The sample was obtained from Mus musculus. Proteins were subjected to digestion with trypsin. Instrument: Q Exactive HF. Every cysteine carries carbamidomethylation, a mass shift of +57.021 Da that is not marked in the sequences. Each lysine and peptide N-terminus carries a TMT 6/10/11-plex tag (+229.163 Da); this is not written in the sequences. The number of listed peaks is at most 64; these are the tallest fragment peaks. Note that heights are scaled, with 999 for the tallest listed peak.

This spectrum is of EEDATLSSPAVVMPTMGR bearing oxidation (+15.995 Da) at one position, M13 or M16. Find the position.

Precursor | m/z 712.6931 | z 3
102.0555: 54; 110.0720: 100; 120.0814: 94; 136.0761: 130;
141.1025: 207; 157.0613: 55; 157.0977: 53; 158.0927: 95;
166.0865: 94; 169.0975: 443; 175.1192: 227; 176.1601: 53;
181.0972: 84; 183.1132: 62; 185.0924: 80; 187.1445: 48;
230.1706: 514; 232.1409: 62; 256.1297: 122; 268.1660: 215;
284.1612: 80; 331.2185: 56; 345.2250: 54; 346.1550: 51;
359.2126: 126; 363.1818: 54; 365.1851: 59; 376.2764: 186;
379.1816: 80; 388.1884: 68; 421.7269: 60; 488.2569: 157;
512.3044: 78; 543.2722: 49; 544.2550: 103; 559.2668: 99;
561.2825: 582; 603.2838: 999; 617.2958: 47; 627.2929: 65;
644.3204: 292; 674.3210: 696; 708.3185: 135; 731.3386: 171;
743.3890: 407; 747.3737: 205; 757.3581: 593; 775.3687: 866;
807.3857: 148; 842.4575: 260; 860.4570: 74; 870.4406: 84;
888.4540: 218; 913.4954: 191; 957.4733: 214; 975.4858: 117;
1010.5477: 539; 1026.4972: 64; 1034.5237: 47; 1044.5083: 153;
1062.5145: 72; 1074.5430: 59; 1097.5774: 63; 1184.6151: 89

Localization to M13 is in line with y(3) at 363.1818 and y(5) at 561.2825; localization to M16 is not. The site is M13, that is, EEDATLSSPAVVM[Oxidation]PTMGR.

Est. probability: 99%
Matched peaks: 102.0555 [Imm-E], 141.1025 [int(PA-CO)], 157.0977 [int(SP-CO)], 158.0927 [y(1)-NH3], 169.0975 [int(PA)], 175.1192 [y(1)], 185.0924 [int(SP)], 230.1706 [cleaved tag], 232.1409 [y(2)], 256.1297 [int(SPA)], 268.1660 [int(PAV)], 331.2185 [a(1)], 346.1550 [y(3)-NH3], 359.2126 [b(1)], 363.1818 [y(3)], 488.2569 [b(2)], 543.2722 [y(5)-H2O], 544.2550 [y(5)-NH3], 561.2825 [y(5)], 603.2838 [b(3)], 644.3204 [y(6)-CH4SO], 674.3210 [b(4)], 708.3185 [y(6)], 743.3890 [y(7)-CH4SO], 747.3737 [a(5)], 757.3581 [b(5)-H2O], 775.3687 [b(5)], 807.3857 [y(7)], 842.4575 [y(8)-CH4SO], 860.4570 [a(6)], 870.4406 [b(6)-H2O], 888.4540 [b(6)], 913.4954 [y(9)-CH4SO], 957.4733 [b(7)-H2O], 975.4858 [b(7)], 1010.5477 [y(10)-CH4SO], 1034.5237 [a(8)], 1044.5083 [b(8)-H2O], 1062.5145 [b(8)], 1074.5430 [y(10)], 1097.5774 [y(11)-CH4SO], 1184.6151 [y(12)-CH4SO]